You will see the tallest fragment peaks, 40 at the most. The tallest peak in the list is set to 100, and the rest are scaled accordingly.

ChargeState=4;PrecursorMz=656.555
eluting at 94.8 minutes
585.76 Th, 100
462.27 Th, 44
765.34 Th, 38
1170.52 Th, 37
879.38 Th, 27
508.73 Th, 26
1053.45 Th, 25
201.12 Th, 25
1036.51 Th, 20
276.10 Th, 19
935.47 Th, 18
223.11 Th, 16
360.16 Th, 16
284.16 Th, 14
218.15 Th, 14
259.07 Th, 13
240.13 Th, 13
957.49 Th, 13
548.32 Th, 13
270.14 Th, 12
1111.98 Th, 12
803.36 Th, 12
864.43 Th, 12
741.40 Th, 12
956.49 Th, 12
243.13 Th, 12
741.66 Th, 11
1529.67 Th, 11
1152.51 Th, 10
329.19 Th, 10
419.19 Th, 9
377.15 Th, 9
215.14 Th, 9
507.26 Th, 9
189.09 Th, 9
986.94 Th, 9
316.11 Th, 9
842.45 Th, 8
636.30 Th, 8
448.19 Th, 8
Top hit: LSTVSYGEEKPFDPGHNEEAW(+31.99)AK
P(correct): 90%
Chemical formula: C116H167N29O41
Monoisotopic mass: 2622.1874 Da
Intensity explained: 56%
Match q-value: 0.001
Organism: Chlorobaculum tepidum
Observed mass: 2622.191 Da
Peak assignments:
ion	m/z
y10²⁺	585.76
y6	765.34
y10	1170.52
y7	879.38
y8²⁺	508.73
b2	201.12
internal PFD	360.16
b3-H2O	284.16
y2	218.15
y19²⁺	1111.98
y19³⁺	741.66
y13	1529.67
y10-H2O	1152.51
y3-NH3	419.19
y4	507.26
internal ST	189.09
y17²⁺	986.94
internal GEE	316.11
y5	636.30

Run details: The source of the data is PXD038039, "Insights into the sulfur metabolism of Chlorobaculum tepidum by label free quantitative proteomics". The specimen is from Chlorobaculum tepidum TLS. Experimental condition: material: whole cell lysate; time: 40 hours post incubation. Cleaved with trypsin. For these spectra the fragmentation method was HCD.